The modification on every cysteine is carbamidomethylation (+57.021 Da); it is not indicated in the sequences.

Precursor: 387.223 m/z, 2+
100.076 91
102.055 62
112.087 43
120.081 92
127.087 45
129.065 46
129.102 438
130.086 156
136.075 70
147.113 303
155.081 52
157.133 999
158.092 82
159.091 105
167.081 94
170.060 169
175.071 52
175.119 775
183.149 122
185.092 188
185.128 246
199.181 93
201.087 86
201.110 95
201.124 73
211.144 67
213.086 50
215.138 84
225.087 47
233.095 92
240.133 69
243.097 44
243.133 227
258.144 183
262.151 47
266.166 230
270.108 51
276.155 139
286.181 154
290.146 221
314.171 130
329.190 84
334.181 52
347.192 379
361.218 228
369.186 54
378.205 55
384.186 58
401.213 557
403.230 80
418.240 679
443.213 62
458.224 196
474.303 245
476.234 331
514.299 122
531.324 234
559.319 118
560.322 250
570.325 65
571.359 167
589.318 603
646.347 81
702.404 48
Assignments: 147.113 [y1] | 276.155 [y2] | 347.192 [y3] | 476.234 [y4] | 589.318 [y5] | 702.404 [y6] | 185.128 [b2] | 129.102 [y1-H2O] | 130.086 [y1-NH3] | 258.144 [y2-H2O] | 458.224 [y4-H2O] | 157.133 [a2] | 314.171 [int(IEA)] | 443.213 [int(IEAE)] | 102.055 [immonium E]
Interpretation: ALIEAEK
Confidence: 85%
Alternatives: ALLEAEK 10%
The I/L forms fit the peaks equally well.
Modified residues: none
Matched intensity: 38%
Cleavages seen: 6 of 6
Precursor neutral mass: 772.431 Da
Order not shown by the fragments: none

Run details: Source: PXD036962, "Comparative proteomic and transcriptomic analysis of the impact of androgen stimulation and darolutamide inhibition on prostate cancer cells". The sample is from Homo sapiens. Conditions of this sample: strain: VCaP; material: prostate cancer cell line. Digestion enzyme: trypsin. Peptides were fragmented with HCD and the spectra were recorded on Q Exactive Plus.